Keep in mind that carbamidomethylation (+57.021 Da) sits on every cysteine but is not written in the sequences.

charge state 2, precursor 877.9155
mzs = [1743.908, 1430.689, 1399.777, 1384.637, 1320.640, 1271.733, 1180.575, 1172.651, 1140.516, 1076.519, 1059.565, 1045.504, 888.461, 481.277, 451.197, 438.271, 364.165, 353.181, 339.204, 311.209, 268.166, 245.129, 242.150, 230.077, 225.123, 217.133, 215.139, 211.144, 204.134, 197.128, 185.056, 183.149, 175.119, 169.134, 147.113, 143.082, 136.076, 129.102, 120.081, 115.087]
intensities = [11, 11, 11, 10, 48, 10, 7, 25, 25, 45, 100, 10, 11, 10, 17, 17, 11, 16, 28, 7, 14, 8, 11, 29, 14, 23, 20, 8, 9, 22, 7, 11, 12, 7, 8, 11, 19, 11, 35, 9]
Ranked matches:
1) ELQPFPTFEALCM(ox)R | toss-up
Precursor neutral mass: 1753.816 Da
Interpreted peaks: y1 +R = 175.119, y9 = 1140.516, y11 +PF = 1384.637, y9-CH4SO = 1076.519, y11-CH4SO = 1320.640, b2-H2O = 225.123, b3-H2O = 353.181, a2 = 215.139, immonium F = 120.081

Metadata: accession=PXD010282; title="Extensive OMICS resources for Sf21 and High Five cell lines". Species in the dataset: Spodoptera frugiperda and Trichoplusia ni. Experimental condition: strain: Sf21; material: cells; extract: tryptic peptides, high pH reversed-phase prefractionated; method: MaxQuant Andromeda peak list, HCD FTMS. The digestion used trypsin. Fragment m/z values are singly charged equivalents where a charge could be assigned, and as recorded otherwise.